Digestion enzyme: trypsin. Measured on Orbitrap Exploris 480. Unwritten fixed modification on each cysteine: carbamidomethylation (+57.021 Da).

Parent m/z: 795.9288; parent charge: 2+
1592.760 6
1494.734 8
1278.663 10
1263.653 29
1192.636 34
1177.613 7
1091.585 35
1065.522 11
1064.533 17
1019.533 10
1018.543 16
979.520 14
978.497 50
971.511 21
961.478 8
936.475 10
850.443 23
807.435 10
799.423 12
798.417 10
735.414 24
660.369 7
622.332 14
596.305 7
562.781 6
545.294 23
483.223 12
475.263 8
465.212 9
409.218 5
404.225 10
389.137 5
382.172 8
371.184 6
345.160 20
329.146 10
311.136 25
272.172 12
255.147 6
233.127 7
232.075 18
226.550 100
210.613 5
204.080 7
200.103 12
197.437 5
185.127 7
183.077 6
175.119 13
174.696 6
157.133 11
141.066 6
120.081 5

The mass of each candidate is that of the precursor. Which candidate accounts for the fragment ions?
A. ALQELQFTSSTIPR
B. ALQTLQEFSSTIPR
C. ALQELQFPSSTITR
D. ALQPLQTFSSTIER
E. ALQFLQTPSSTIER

B
Ion matches (b and y): 5 for A, 10 for B, 3 for C, 3 for D and 3 for E.

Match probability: 99%
Peaks accounted for: imm. F = 120.081, a2 = 157.133, y1 = 175.119, b2 = 185.127, y2-17 = 255.147, y2 = 272.172, y7^2+ = 404.225, y6 = 660.369, y7 = 807.435, y8 = 936.475, y9 = 1064.533, y10 = 1177.613, y11 = 1278.663
Another precursor seems to contribute: EAQATLQDIFATQR (2+), giving b3 = 329.146, y4 = 475.263, y5 = 622.332, y6 = 735.414, y7 = 850.443, y8 = 978.497, y9 = 1091.585, y10 = 1192.636